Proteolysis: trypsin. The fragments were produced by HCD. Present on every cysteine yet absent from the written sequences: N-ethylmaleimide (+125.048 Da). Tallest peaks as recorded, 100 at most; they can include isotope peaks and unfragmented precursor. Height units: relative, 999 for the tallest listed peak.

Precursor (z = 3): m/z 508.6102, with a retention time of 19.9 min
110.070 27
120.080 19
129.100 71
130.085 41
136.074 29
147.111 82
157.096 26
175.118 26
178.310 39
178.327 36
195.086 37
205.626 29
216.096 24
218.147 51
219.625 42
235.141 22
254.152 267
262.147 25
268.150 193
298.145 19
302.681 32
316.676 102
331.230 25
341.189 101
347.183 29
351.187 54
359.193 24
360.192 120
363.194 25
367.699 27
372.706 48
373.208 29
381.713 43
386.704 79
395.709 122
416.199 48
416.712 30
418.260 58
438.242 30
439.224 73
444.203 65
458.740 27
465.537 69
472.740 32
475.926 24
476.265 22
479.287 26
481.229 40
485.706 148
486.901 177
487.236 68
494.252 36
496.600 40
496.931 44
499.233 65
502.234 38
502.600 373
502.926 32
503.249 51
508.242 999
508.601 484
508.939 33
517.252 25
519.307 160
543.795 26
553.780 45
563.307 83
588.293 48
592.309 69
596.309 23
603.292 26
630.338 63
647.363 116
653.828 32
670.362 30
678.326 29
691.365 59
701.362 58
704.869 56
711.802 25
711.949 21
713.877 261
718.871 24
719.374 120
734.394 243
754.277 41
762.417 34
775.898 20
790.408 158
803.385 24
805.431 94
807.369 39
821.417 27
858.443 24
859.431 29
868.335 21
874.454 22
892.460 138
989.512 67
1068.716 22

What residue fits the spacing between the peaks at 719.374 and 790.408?
Between the peaks lies a gap of 71.034, matching alanine (A), for which the residue mass is 71.037.

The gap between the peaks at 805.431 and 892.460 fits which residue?
The distance between the peaks is 87.029, which fits the residue mass of serine (S), 87.032.

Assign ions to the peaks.
147.11 = y1 +K; 218.15 = y2 +A; 331.23 = y3 +L; 418.26 = y4 +S; 519.31 = y5 +T; 647.36 = y6 +Q; 734.39 = y7 +S; 367.70 = y7++; 805.43 = y8 +A; 892.46 = y9 +S; 989.51 = y10 +P; 592.31 = y12++ +PP; 670.36 = y13++ +R; 713.88 = y14++ +S; 341.19 = b3 +PSR; 438.24 = b4 +P; 219.63 = b4++; 268.15 = b5++ +P; 316.68 = b6++ +P; 719.37 = b7 +S; 360.19 = b7++; 790.41 = b8 +A; 395.71 = b8++; 439.22 = b9++ +S; 503.25 = b10++ +Q; 553.78 = b11++ +T; 653.83 = b13++ +SL; 129.10 = y1-H2O; 130.09 = y1-NH3; 630.34 = y6-NH3; 359.19 = y7-NH3++; 874.45 = y9-H2O; 704.87 = y14-H2O++; 701.36 = b7-H2O; 351.19 = b7-H2O++; 386.70 = b8-H2O++; 859.43 = b9-H2O; 494.25 = b10-H2O++; 588.29 = b12-H2O++; 157.10 = a2; 762.42 = a8; 502.60 = parent-H2O+++; 502.93 = parent-NH3+++; 508.60 = parent+++; 216.10 = int. SQ; 508.94 = parent+++ isotope

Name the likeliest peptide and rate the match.
PSRPPPSASQTSLAK
Probability correct: 0.99

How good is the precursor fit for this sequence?
m/z (calc) = 508.6107; error = -1.0 ppm.

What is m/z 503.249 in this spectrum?
At m/z 503.249: b10++, corresponding to the first 10 residues (PSRPPPSASQ), charge 2+.

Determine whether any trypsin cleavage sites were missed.
No missed sites.